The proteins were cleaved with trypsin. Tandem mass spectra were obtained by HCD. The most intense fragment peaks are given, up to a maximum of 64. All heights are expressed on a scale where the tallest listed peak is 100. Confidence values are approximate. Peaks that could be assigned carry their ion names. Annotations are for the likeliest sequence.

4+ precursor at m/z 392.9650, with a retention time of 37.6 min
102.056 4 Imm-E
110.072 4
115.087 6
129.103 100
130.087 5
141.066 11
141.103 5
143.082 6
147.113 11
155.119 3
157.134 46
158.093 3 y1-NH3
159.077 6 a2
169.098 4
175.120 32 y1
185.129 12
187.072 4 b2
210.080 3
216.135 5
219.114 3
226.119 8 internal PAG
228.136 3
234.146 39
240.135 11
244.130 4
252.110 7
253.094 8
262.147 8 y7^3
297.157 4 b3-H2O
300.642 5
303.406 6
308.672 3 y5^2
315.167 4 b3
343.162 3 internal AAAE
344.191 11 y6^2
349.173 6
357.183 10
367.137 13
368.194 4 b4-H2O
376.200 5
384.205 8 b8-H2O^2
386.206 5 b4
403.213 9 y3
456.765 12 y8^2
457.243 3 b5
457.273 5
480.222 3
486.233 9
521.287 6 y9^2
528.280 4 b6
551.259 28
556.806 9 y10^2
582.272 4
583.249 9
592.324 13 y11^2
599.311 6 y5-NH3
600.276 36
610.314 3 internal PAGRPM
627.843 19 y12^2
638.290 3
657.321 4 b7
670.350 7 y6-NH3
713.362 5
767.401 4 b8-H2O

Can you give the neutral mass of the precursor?
The expression (m/z − 1.00728) × 4 evaluates to 1567.831 Da.

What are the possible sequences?
ADKAAAEKPAGRPMR - 99%

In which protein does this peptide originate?
Reduction of Rh1, isoform A (roh, Q0E8X7), residues 2 to 16.

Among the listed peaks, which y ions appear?
y1, y3, y5, y6, y7, y8, y9, y10, y11 and y12.